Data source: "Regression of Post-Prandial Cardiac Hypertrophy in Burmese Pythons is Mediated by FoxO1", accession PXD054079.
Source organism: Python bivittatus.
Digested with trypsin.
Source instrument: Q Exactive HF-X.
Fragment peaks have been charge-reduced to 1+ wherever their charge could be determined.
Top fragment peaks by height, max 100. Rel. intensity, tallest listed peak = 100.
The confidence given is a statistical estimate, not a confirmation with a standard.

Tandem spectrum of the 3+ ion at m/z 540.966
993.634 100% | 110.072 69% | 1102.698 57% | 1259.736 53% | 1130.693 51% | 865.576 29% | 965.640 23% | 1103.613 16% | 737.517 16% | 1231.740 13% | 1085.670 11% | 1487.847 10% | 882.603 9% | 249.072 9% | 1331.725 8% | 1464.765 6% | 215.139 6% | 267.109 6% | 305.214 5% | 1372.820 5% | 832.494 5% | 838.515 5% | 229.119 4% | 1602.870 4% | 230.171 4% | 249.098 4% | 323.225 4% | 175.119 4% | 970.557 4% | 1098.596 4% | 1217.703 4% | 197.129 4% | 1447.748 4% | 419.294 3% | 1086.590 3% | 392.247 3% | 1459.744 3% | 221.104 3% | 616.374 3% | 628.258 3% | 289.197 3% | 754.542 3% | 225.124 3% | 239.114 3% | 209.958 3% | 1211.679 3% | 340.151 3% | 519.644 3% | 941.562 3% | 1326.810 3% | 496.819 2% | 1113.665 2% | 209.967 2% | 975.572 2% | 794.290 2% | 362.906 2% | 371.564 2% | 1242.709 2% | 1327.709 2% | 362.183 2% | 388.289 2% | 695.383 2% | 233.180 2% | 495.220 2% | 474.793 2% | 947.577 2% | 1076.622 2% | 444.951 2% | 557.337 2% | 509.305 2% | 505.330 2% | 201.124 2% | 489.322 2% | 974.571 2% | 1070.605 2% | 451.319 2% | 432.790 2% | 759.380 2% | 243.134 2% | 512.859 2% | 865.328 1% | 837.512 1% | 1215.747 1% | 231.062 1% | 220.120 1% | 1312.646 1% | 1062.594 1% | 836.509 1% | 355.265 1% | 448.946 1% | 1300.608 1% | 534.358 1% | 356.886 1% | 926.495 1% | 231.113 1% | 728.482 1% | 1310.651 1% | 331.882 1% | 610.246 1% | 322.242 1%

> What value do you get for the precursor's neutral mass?
Multiplying (m/z − 1.00728) by 3 gives a neutral mass of 1619.876 Da.

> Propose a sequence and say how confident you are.
[TMTpro]-K[TMTpro]QQHELDD
Certainty: 99%

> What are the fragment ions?
immonium H	110.072
int. LD-CO	201.124
int. EL-CO	215.139
int. EL-H2O	225.124
int. LD	229.119
y2-H2O	231.062
int. HE-CO	239.114
int. EL	243.134
y2	249.072
int. HE-H2O	249.098
int. HE	267.109
tag ion	305.214
int. HELD	495.220
b4-NH3^2+	557.337
y5-H2O	610.246
y5	628.258
b1	737.517
b2	865.576
a3	965.640
b3	993.634
a4	1102.698
b4-NH3	1113.665
b4	1130.693
a5	1231.740
b5-NH3	1242.709
b5	1259.736
b6	1372.820
b7	1487.847

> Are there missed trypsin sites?
Missed sites: 1, after K1.

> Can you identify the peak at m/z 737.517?
The ion observed at m/z 737.517 is b1. It represents the first residue (K), charge 1+.

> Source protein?
Myosin heavy chain, cardiac muscle isoform isoform X3 (LOC103050634, A0A9F2QWV4), residues 1988 to 1995.

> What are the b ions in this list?
b1, b2, b3, b4, b5, b6 and b7.